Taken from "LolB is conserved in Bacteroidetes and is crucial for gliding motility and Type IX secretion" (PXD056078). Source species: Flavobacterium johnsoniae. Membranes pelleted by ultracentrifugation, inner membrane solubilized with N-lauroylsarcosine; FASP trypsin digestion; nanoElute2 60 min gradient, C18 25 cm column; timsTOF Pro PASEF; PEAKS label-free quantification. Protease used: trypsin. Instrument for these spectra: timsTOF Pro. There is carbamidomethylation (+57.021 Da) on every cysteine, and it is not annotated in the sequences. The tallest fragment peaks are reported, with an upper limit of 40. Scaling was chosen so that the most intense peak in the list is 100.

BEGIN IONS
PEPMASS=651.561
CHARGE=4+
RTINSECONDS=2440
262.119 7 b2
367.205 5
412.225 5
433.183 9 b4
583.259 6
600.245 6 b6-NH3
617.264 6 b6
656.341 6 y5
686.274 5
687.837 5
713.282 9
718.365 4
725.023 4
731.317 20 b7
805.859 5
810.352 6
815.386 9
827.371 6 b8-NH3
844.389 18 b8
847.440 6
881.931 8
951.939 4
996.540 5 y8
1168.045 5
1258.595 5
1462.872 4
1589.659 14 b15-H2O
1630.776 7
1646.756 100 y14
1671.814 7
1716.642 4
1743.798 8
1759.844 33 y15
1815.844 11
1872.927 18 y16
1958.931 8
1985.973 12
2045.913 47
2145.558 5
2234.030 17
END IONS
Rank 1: NFGNPSNIIGTDDMMLNLHKDEK
ID confidence: highly likely, 90%
Next best: -
Modifications: none; Monoisotopic mass: 2602.2156 Da; Intensity explained: 53%